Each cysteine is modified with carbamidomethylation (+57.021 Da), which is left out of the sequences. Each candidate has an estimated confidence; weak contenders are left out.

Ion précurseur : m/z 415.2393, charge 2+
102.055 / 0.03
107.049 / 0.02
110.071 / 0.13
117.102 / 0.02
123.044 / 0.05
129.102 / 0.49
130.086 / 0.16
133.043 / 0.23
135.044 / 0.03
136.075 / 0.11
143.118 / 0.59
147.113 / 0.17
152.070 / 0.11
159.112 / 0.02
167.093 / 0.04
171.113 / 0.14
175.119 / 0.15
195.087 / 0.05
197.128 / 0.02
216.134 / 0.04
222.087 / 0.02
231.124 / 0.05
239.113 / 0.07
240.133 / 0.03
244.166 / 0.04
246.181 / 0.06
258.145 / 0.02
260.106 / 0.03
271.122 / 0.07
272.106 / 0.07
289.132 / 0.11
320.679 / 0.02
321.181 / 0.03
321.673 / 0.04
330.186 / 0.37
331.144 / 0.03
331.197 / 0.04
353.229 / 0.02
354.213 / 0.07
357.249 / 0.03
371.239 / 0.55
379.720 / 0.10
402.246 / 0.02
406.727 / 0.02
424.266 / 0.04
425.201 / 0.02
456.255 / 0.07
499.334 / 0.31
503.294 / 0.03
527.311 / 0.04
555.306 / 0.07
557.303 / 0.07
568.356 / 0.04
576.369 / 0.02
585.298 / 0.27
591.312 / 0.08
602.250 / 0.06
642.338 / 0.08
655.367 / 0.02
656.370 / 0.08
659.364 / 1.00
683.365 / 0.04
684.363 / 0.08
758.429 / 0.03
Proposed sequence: AVCKPVR
Probability correct: 98%
Lower-ranked matches: none close
Modifications: only the fixed ones
Molecular formula: C35H64N12O9S
Monoisotopic mass: 828.4640 Da
Mass error: +0.1 ppm
Bonds covered: 5 of 6
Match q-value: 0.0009
Protein match: Complement C2 (C2, P06681)
Residues: 82-88
Species: Homo sapiens
Residues whose order the peaks leave open: P5-V6
Marked peaks:
  175.119 y1
  371.239 y3
  499.334 y4
  659.364 y5
  330.186 y5^2
  758.429 y6
  379.720 y6^2
  171.113 b2
  331.144 b3
  353.229 y3-18
  354.213 y3-17
  642.338 y5-17
  321.673 y5-17^2
  143.118 a2
  406.727 precursor-17^2
  197.128 int(PV)
  260.106 int(VC)
  289.132 int(CK)
  133.043 imm. C(cam)

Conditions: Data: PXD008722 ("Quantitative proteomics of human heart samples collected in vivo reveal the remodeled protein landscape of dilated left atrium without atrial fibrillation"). In terms of species, the sample is from Homo sapiens. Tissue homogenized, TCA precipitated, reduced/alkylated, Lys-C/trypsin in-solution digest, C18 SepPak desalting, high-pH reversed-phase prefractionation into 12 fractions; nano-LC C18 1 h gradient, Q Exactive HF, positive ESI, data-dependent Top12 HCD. Protein cleavage by trypsin. Fragmented using HCD.